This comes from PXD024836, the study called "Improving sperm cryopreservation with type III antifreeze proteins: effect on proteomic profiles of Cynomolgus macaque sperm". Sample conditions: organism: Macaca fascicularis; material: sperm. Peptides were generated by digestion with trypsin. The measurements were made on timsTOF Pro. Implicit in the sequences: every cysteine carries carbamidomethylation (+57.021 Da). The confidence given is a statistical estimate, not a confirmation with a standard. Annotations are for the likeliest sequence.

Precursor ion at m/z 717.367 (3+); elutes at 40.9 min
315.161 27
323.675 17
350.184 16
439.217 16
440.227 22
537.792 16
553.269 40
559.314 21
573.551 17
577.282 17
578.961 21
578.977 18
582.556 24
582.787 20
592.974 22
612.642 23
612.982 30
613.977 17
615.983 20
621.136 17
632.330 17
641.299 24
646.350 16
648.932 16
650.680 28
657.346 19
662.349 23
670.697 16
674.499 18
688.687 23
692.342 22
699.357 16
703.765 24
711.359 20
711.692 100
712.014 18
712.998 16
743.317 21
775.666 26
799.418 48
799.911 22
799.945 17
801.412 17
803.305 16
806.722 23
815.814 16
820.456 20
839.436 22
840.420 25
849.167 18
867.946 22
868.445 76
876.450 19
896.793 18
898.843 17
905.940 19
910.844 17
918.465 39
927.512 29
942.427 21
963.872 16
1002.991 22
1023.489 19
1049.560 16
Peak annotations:
315.16  b3
553.27  b5
699.36  y11(2+)
711.36  precursor-H2O(3+)
711.69  precursor-NH3(3+)
799.42  y13(2+)
839.44  b15(2+)
840.42  b8
867.95  y14(2+)
918.47  y15(2+)
Candidate peptides:
1. SNLTHSLSLPWRPSTYYK, low